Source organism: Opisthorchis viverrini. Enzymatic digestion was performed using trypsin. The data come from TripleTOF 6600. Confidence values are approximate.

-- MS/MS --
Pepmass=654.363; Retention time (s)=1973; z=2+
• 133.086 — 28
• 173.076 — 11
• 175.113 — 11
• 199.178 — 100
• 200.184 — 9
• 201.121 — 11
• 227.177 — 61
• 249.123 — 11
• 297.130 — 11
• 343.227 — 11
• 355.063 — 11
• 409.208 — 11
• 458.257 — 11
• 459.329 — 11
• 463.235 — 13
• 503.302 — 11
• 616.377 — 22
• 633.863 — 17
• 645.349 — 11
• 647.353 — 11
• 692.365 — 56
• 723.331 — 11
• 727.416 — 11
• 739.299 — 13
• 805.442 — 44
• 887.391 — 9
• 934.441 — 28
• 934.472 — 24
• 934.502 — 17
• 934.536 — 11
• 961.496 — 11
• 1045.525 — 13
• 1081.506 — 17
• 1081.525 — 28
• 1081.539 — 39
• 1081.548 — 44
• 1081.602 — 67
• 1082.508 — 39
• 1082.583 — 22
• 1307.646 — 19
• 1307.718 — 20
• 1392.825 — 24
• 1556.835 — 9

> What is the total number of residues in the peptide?
11 residues.

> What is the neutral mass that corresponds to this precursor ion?
A neutral mass of 1306.711 Da follows from (m/z − 1.00728) × 2.

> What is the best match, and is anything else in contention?
IIFELYADVPK
P(correct): 99%
Runners-up: none found

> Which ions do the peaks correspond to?
y(4)	458.257
y(6)	692.365
y(7)	805.442
y(8)	934.502
y(9)	1081.548
b(2)	227.177
b(5)	616.377
a(2)	199.178
precursor-H2O²⁺	645.349
a(2) isotope	200.184

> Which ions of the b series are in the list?
b2 and b5.